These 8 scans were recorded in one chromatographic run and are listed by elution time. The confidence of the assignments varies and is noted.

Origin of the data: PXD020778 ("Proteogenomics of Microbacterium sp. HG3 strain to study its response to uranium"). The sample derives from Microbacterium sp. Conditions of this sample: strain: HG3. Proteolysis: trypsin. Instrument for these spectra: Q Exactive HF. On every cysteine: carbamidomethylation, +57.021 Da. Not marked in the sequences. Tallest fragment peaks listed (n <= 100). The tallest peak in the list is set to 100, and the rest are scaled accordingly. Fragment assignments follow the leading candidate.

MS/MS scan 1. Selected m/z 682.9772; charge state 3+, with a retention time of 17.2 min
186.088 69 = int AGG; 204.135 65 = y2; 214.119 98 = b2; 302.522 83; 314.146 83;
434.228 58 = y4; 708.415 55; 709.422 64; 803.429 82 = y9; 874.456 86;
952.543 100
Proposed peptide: VNCAM[Oxidation]CHNVAAAGGALTEGK [probable]
Elemental formula: C81H135N27O29S3

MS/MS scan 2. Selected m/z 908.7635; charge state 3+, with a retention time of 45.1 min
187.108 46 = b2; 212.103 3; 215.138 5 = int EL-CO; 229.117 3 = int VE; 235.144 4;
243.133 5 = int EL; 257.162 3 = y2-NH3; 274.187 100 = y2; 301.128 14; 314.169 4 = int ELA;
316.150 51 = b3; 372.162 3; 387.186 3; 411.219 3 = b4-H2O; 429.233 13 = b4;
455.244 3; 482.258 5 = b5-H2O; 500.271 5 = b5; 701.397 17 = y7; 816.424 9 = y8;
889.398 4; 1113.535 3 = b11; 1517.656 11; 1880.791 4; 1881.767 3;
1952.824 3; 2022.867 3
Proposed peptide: SVELAAGELDQGQHDRSDDALGADVR [probable]
Elemental formula: C110H178N36O45

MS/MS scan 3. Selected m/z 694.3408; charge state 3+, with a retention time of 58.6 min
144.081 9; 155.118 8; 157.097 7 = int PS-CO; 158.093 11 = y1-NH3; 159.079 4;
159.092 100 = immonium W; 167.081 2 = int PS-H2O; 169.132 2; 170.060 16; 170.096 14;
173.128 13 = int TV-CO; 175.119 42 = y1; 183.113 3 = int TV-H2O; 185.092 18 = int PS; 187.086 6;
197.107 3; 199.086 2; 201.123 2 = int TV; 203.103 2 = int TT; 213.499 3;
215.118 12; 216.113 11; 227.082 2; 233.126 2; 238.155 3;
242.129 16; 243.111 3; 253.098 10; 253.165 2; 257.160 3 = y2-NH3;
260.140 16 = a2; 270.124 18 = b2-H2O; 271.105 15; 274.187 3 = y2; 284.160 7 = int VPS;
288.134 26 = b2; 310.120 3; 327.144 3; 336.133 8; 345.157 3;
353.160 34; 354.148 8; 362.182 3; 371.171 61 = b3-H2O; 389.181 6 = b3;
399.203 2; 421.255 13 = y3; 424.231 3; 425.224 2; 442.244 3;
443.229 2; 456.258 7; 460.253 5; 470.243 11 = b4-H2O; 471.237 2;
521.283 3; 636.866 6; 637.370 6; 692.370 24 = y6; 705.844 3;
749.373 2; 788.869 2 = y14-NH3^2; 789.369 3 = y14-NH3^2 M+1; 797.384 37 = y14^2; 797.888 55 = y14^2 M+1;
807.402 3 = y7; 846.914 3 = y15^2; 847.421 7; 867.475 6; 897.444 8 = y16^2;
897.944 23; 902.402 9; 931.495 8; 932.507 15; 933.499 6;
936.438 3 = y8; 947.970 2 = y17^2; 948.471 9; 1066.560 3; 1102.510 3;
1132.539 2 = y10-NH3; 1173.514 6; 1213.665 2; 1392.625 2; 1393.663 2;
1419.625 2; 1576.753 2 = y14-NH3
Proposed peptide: WTTVPSPYGREDAAEFVR [secure]
Elemental formula: C94H137N25O29

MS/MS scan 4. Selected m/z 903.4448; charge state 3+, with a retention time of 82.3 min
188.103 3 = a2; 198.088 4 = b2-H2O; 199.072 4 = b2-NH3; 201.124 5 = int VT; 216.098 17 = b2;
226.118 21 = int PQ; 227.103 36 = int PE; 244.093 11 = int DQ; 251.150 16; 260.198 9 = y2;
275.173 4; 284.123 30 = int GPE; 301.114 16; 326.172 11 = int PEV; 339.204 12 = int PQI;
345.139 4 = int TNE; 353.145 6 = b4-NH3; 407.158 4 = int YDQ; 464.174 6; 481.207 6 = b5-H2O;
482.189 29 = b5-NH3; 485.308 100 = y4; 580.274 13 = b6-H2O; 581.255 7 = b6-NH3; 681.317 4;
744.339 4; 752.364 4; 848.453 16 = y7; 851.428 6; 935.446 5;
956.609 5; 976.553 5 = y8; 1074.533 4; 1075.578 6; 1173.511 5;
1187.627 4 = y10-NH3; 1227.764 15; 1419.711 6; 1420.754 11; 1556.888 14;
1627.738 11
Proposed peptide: QSGPEVYDQWVTNEVKFTDPQIK [uncertain]
Further peaks fit a co-eluting peptide: LHDDVTAVITLQVIAAK (2+, m/z 904.02): b2 251.150, b6 681.317, b7 752.364, b8 851.428, y12 1227.764, y15 1556.888

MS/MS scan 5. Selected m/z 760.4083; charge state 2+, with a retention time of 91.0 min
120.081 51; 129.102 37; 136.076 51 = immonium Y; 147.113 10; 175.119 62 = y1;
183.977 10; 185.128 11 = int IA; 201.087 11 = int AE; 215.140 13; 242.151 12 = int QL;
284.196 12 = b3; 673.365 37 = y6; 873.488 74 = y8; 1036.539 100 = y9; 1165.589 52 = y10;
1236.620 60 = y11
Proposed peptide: LGIAEYLSAQLGER [probable]
Elemental formula: C67H110N18O22

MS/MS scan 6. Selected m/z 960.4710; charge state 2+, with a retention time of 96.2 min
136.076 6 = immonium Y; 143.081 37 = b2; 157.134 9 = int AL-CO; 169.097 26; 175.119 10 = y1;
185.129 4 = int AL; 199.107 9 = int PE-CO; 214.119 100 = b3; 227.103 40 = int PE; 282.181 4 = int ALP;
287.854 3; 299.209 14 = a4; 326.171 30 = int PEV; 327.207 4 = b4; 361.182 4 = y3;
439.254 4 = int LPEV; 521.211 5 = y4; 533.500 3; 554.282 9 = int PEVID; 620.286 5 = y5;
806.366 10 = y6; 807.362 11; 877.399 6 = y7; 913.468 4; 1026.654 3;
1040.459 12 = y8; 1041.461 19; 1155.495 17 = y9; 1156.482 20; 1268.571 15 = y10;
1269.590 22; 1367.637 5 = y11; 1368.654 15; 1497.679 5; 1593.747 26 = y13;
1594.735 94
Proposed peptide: AAALPEVIDYAWVCGER [secure]
Elemental formula: C86H130N22O26S

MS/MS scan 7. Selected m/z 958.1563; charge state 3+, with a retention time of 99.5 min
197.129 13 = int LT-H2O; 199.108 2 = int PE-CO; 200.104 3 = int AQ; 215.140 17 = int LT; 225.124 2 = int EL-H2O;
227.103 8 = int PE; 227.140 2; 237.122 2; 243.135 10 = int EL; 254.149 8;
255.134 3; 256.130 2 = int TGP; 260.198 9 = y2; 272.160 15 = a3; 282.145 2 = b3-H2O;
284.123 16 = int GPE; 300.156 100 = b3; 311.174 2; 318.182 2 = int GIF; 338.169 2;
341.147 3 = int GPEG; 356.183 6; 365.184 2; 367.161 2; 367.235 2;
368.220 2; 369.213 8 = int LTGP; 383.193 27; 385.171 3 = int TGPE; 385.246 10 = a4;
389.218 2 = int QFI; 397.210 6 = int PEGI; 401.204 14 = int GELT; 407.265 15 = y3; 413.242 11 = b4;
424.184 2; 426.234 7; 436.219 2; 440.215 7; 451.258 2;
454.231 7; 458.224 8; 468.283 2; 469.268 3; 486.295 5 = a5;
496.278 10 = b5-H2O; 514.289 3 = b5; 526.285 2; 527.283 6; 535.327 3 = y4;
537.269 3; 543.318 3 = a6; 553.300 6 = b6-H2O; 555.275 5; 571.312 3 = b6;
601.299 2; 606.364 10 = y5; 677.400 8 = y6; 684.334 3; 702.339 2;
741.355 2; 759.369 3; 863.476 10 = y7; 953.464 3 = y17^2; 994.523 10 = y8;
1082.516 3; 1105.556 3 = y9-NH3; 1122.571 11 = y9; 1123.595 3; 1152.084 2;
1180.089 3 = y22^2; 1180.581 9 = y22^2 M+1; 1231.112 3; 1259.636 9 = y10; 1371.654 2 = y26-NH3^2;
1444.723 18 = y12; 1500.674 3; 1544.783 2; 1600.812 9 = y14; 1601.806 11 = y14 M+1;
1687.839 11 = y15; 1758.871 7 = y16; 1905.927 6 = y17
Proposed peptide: IGELTGPEGIFASGVGQHQMWAAQFIK [secure]
Elemental formula: C131H198N34O37S

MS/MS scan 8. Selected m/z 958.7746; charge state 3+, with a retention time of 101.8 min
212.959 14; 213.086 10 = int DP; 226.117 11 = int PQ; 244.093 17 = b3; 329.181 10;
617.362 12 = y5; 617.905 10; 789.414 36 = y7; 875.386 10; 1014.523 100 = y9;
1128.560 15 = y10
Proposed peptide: DAGLDDPGFNSGSLDVWNPQGDVTIER [uncertain]